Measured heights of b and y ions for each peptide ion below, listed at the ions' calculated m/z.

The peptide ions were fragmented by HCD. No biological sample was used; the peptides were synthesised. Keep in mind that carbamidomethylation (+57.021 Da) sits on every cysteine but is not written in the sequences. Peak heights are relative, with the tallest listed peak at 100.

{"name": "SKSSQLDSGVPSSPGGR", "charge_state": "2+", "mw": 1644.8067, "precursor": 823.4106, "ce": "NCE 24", "peaks": [[216.1343, 5, "b(2)"], [303.1663, 3, "b(3)"], [386.2146, 17, "y(4)"], [473.2467, 3, "y(5)"], [518.2569, 4, "b(5)"], [631.3409, 8, "b(6)"], [657.3315, 100, "y(7)"], [746.3679, 24, "b(7)"], [813.4213, 4, "y(9)"], [900.4534, 27, "y(10)"], [989.4898, 62, "b(10)"], [1015.4803, 17, "y(11)"], [1128.5643, 8, "y(12)"], [1256.6229, 4, "y(13)"], [1260.6067, 9, "b(13)"], [1430.6870, 10, "y(15)"]]}

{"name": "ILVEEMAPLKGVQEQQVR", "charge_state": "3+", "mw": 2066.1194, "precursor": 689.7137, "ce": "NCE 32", "peaks": [[175.1190, 9, "y(1)"], [227.1754, 82, "b(2)"], [326.2438, 8, "b(3)"], [402.2459, 3, "y(3)"], [455.2864, 3, "b(4)"], [530.3045, 10, "y(4)"], [536.2989, 25, "y(9)++"], [592.8409, 8, "y(10)++"], [641.3673, 92, "y(11)++"], [659.3471, 10, "y(5)"], [676.8859, 46, "y(12)++"], [742.4061, 30, "y(13)++"], [786.4066, 1, "b(7)"], [787.4057, 22, "y(6)"], [806.9274, 51, "y(14)++"], [871.4487, 82, "y(15)++"], [886.4741, 8, "y(7)"], [920.9829, 100, "y(16)++"], [943.4955, 70, "y(8)"], [977.5250, 23, "y(17)++"], [1071.5906, 20, "y(9)"], [1184.6746, 6, "y(10)"], [1281.7274, 48, "y(11)"], [1352.7645, 6, "y(12)"], [1483.8049, 2, "y(13)"]]}

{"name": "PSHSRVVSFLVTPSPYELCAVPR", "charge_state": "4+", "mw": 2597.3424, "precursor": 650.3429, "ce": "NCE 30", "peaks": [[175.1190, 14, "y(1)"], [185.0921, 31, "b(2)"], [255.1452, 9, "b(7)+++"], [272.1717, 50, "y(2)"], [371.2401, 15, "y(3)"], [442.2773, 53, "y(4)"], [499.2643, 9, "b(9)++"], [552.7789, 33, "y(9)++"], [555.8063, 77, "b(10)++"], [602.3079, 100, "y(5)"], [605.3406, 59, "b(11)++"], [655.8644, 65, "b(12)++"], [715.3920, 64, "y(6)"], [747.9068, 17, "b(14)++"], [844.4346, 48, "y(7)"], [874.9556, 14, "y(15)++"], [942.4861, 16, "b(17)++"], [997.5214, 12, "b(9)"], [1007.4979, 34, "y(8)"], [1104.5507, 18, "y(9)"], [1209.6738, 10, "b(11)"], [1288.6354, 10, "y(11)"]]}

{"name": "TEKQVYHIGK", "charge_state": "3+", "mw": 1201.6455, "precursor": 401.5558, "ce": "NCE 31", "peaks": [[147.1128, 60, "y(1)"], [204.1343, 100, "y(2)"], [227.6423, 38, "y(4)++"], [231.0975, 26, "b(2)"], [309.1739, 18, "y(5)++"], [317.2183, 71, "y(3)"], [358.7081, 19, "y(6)++"], [359.1925, 14, "b(3)"], [422.7374, 13, "y(7)++"], [443.7245, 14, "b(7)++"], [454.2773, 74, "y(4)"], [486.7849, 93, "y(8)++"], [551.3062, 24, "y(9)++"], [586.3195, 30, "b(5)"], [617.3406, 54, "y(5)"], [716.4090, 34, "y(6)"], [844.4676, 21, "y(7)"]]}

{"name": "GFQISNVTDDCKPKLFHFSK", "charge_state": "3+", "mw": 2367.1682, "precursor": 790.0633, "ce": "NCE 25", "peaks": [[147.1128, 8, "y(1)"], [205.0972, 13, "b(2)"], [333.1557, 40, "b(3)"], [381.2133, 5, "y(3)"], [446.2398, 5, "b(4)"], [646.3526, 7, "y(10)++"], [703.8661, 6, "y(11)++"], [761.3796, 21, "y(12)++"], [811.9034, 29, "y(13)++"], [861.4376, 14, "y(14)++"], [918.4591, 34, "y(15)++"], [961.9751, 100, "y(16)++"], [962.4578, 93, "b(9)"], [1018.5172, 60, "y(17)++"], [1082.5464, 9, "y(18)++"]]}